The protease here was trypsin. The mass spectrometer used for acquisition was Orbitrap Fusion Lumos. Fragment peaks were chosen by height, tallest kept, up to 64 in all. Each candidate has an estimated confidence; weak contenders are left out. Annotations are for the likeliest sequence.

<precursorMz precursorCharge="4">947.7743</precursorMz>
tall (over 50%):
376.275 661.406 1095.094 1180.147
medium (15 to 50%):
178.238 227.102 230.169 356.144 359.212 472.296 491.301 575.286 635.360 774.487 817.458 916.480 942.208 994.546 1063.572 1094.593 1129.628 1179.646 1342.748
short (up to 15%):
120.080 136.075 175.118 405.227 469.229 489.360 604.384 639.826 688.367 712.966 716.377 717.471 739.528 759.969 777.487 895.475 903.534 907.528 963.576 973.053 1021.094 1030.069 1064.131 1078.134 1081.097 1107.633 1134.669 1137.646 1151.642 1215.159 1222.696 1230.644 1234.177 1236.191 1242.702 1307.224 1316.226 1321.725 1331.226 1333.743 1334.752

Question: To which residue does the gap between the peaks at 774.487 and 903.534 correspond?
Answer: For a gap of 129.047, the match is glutamate (E), with residue mass 129.043.

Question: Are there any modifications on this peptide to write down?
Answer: Yes, it bears a TMT 6/10/11-plex tag on the N-terminus and a TMT 6/10/11-plex tag on K29.

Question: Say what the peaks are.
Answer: 376.275 y1 +K(tmt), 491.301 y2 +D, 604.384 y3 +L, 661.406 y4 +G, 774.487 y5 +L, 903.534 y6 +E, 1129.628 y8 +PE, 359.212 b1 +(tmt)-E, 472.296 b2 +I, 635.360 b3 +Y, 895.475 b5 +PY, 994.546 b6 +V, 1107.633 b7 +I, 817.458 b11++, 973.053 b14++ +PTL, 1030.069 b15++ +N, 1094.593 b16++ +E, 1179.646 b18++ +LG, 1236.191 b19++ +I, 1321.725 b21-NH3++, 227.102 int. PE, 356.144 int. PEE, 469.229 int. PEEL, 136.075 immonium Y, 230.169 cleaved tag, 1095.094 b16++ 13C, 1180.147 b18++ 13C

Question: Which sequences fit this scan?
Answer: (tmt)-EIYPYVIQELRPTLNELGISTPEELGLDK(tmt)
Posterior probability: 99%

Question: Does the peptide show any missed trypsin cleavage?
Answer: Count: 0.

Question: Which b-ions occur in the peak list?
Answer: b1, b2, b3, b5, b6, b7, b11, b14, b15, b16, b18 and b19.

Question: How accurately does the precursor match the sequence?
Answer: m/z (calc) = 947.7748; error = -0.5 ppm.